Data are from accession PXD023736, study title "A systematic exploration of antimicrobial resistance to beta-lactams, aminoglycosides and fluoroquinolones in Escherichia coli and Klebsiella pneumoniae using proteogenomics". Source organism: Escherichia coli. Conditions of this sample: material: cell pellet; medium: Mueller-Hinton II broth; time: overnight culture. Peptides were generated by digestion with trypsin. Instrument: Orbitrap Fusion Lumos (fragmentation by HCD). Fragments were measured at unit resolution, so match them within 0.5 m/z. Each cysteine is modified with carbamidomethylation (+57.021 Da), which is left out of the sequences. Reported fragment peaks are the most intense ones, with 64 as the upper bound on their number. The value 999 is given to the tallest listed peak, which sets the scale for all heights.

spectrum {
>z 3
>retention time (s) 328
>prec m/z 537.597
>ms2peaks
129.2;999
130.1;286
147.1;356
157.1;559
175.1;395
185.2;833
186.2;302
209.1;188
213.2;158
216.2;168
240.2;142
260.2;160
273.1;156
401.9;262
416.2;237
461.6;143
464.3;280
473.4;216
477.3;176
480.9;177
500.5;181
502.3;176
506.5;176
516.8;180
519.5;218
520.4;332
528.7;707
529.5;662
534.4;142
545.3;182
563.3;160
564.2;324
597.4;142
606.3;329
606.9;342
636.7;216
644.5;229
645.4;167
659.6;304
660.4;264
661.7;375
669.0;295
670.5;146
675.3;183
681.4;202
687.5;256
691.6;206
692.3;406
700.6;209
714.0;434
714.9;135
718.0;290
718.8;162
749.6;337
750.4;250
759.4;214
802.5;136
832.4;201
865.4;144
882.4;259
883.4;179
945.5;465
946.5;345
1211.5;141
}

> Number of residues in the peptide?
Its length is 16 residues.

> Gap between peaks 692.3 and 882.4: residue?
The step is 190.1; tryptophan (W) with oxidation to kynurenine has residue mass 190.1 and matches it.

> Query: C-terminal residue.
Lysine (K).

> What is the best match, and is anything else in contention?
- LASQGSGKW[Trp->Kynurenin]QSSGGEK, 0.90

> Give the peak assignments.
[(129.2, "y(1)-H2O"), (147.1, "y(1)"), (157.1, "a(2)"), (185.2, "b(2)"), (477.3, "y(5)"), (534.4, "y(10) 2+"), (564.2, "y(6)"), (597.4, "y(12)-H2O 2+"), (606.3, "y(12) 2+"), (670.5, "y(13) 2+"), (675.3, "y(7)-NH3"), (692.3, "y(7)"), (714.0, "y(14) 2+"), (749.6, "y(15) 2+"), (882.4, "y(8)"), (883.4, "y(8) isotope"), (1211.5, "y(12)")]

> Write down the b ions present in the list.
b2.